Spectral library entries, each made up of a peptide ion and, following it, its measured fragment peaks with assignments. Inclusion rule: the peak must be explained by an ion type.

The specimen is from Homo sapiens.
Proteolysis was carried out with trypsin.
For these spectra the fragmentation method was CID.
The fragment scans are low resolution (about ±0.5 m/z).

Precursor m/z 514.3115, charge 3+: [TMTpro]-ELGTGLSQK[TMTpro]
290.32	15	y2 2+
333.85	45	y3 2+
372.83	15	b5-H2O 2+
390.42	4	y4 2+
418.85	8	y5 2+
438.41	73	b6 2+
451.49	100	y1
452.45	10	y1 iso1
472.95	23	b7-H2O 2+
481.98	82	b7 2+
508.46	73	prec-H2O 3+
536.86	17	b8-H2O 2+
562.51	6	y2-NH3
579.55	46	y2
580.50	6	y2 iso1
604.41	3	b3
648.55	4	y3-H2O
649.50	5	y3-NH3
666.58	27	y3
667.44	4	y3 iso1
705.56	8	b4
762.61	39	b5
763.65	5	b5 iso1
857.69	3	b6-H2O
875.70	30	b6
876.66	6	b6 iso1
962.72	9	b7
Assignment confidence: confident, 99%